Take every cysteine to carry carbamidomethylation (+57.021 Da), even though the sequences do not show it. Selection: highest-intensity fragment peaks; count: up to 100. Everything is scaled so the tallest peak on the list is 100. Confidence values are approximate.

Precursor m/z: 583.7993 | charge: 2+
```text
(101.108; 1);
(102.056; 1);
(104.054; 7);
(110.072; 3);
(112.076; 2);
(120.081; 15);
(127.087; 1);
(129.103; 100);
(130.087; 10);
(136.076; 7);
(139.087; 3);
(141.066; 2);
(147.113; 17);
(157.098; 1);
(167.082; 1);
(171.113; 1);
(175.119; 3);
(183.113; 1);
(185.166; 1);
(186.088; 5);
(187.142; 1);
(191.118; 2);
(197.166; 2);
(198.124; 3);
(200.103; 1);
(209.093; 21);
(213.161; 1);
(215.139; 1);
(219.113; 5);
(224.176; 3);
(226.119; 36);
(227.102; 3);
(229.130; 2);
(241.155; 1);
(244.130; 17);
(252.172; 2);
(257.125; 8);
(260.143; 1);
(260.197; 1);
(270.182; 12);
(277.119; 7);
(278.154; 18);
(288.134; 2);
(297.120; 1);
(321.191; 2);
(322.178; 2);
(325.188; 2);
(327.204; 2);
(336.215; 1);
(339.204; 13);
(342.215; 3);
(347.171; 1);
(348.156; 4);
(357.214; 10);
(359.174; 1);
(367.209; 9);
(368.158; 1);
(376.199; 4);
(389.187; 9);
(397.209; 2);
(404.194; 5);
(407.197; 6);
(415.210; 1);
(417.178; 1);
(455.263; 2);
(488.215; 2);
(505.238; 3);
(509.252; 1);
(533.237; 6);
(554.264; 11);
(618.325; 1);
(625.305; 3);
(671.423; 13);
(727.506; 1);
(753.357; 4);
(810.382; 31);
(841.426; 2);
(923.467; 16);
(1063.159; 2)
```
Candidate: DKLGGAAFEMK
Confidence in the match: high, 99%
Modified residues: none
Calculated mass: 1165.5801 Da
Intensity explained: 72%
Bonds covered: 8 of 10
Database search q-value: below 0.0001
Precursor neutral mass: 1165.584 Da
Order not shown by the fragments: D1-K2, G5-A6
Fragment ions:
ion	m/z
y1	147.113
y2	278.154
y3	407.197
y4	554.264
y5	625.305
y7	753.357
y8	810.382
y9	923.467
b2	244.130
b3	357.214
y1-H2O	129.103
y1-NH3	130.087
y2-H2O	260.143
y3-H2O	389.187
b2-H2O	226.119
b2-NH3	227.102
b3-H2O	339.204
b4-NH3	397.209
int LG	171.113
int GGA	186.088
int AF-CO	191.118
int GAA	200.103
int AF	219.113
int GGAA	257.125
int FE	277.119
int GAAF	347.171
int AFE	348.156
immonium K	101.108
immonium E	102.056
immonium M	104.054
immonium F	120.081

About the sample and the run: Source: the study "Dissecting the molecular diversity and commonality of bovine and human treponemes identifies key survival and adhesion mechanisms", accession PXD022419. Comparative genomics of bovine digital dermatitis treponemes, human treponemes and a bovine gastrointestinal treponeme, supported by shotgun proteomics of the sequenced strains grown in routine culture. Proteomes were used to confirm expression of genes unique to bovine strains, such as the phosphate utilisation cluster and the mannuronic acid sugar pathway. Digestion protease: trypsin. The mass spectrometer was Q Exactive.